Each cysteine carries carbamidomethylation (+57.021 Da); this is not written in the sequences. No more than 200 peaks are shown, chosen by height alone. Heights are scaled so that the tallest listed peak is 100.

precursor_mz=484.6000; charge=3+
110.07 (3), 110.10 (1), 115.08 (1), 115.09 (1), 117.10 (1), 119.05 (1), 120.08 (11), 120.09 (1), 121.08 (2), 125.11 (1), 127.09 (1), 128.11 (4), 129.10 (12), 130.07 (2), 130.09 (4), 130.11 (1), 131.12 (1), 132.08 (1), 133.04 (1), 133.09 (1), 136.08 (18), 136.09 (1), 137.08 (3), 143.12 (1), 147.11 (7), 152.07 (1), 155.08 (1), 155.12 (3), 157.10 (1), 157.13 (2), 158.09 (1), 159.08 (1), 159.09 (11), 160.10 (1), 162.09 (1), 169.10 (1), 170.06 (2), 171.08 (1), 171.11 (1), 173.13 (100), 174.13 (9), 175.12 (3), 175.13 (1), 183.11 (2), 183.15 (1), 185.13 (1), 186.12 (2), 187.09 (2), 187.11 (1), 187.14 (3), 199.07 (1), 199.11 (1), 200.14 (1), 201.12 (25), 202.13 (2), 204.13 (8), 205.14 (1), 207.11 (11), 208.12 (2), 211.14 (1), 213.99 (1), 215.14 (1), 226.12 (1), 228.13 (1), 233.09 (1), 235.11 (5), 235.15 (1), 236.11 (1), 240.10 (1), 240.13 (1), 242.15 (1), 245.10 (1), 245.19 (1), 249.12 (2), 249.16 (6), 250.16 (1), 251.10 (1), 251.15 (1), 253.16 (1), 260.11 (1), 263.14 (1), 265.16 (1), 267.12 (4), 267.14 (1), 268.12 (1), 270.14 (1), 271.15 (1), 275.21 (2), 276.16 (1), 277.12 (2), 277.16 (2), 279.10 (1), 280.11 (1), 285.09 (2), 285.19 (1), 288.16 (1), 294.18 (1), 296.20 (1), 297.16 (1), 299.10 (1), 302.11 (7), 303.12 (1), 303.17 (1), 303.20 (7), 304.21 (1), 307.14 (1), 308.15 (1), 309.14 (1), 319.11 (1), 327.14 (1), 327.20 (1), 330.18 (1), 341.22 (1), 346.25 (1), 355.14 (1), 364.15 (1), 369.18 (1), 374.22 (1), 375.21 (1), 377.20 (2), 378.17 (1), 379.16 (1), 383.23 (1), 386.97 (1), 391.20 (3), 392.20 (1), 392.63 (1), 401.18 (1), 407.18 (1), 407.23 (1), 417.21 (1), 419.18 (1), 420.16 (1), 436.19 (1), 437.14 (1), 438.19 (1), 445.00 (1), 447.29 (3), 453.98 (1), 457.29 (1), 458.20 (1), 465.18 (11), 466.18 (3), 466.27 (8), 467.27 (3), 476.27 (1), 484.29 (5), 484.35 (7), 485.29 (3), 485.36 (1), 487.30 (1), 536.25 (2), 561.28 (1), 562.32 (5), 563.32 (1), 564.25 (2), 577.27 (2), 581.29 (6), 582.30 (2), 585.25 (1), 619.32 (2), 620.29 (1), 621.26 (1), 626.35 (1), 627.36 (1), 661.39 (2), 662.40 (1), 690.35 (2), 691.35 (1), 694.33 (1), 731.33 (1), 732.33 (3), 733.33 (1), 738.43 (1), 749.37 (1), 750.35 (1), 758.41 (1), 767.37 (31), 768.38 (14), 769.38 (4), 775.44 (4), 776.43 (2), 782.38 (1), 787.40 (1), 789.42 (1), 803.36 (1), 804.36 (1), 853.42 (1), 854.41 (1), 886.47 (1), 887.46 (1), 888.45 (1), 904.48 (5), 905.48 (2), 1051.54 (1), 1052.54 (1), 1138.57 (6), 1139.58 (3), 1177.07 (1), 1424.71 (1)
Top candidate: LSISFENVDTAKK (prob. 0.90)
Theoretical neutral mass: 1450.7668 Da; Backbone bonds with an ion: 11 of 12; Taxon: Homo sapiens; Observed mass: 1450.778 Da; Order not shown by the fragments: L1-S2
Explained peaks: 147.11 [y1 +K], 275.21 [y2 +K], 346.25 [y3 +A], 447.29 [y4 +T], 562.32 [y5 +D], 661.39 [y6 +V], 775.44 [y7 +N], 904.48 [y8 +E], 1051.54 [y9 +F], 1138.57 [y10 +S], 201.12 [b2 +LS], 129.10 [y1-H2O], 130.09 [y1-NH3], 758.41 [y7-NH3], 886.47 [y8-H2O], 887.46 [y8-NH3], 561.28 [y10-NH3++], 183.11 [b2-H2O], 296.20 [b3-H2O], 383.23 [b4-H2O], 173.13 [a2], 200.14 [int AK], 207.11 [int SF-CO], 235.11 [int SF], 249.12 [int FE-CO], 270.14 [int SIS-H2O], 277.12 [int FE], 288.16 [int SIS], 364.15 [int SFE], 120.08 [immonium F], 121.08 [immonium F iso1], 130.11 [y1-H2O iso1], 174.13 [a2 iso1], 202.13 [b2 iso1], 208.12 [int SF-CO iso1], 236.11 [int SF iso1], 563.32 [y5 iso1], 662.40 [y6 iso1], 888.45 [y8-NH3 iso1], 905.48 [y8 iso1], 1052.54 [y9 iso1], 1139.58 [y10 iso1]

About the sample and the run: The sample is from Homo sapiens. Conditions of this sample: strain: HEK293T; material: cells; method: Q Exactive, data-dependent MS/MS. The protease used was trypsin. For these spectra the fragmentation method was HCD.